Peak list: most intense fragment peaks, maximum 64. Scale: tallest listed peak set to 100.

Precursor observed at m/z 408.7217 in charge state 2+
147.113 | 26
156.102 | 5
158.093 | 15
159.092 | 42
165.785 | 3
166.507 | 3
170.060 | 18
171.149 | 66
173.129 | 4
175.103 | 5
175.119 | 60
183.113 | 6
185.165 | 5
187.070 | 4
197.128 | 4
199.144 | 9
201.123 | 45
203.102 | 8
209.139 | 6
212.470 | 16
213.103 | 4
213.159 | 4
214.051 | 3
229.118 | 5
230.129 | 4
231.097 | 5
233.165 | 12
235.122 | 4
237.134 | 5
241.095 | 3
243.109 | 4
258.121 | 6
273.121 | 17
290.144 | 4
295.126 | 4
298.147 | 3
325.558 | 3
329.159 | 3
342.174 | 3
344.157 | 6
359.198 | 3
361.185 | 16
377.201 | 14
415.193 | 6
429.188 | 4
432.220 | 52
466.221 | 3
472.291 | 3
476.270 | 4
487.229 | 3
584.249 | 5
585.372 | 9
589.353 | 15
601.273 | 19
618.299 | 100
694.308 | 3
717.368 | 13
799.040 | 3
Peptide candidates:
* VVWAADR [99%]
Formula: C37H57N11O10
Error: -0.2 ppm
Share of listed intensity explained: 61%
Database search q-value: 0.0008
Protein: Methylcrotonoyl-CoA carboxylase subunit alpha, mitochondrial (MCCC1, Q96RQ3)
Location: 438-444
Residues the ladder does not order: none
Annotation:
175.119: y1
290.144: y2
361.185: y3
432.220: y4
618.299: y5
717.368: y6
199.144: b2
158.093: y1-NH3
273.121: y2-NH3
344.157: y3-NH3
415.193: y4-NH3
601.273: y5-NH3
171.149: a2
187.070: internal-AD
230.129: internal-WA-CO
258.121: internal-WA
329.159: internal-WAA
159.092: imm. W

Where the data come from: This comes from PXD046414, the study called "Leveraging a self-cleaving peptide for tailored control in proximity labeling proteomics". The sample under study is from Homo sapiens. The sample: material: cells; extract: streptavidin pull-down of biotinylated proteins. enzyme=trypsin. The experiment used Q Exactive HF as its mass spectrometer. Multiply charged fragments may be listed at their singly charged m/z, since the data were charge-deconvoluted.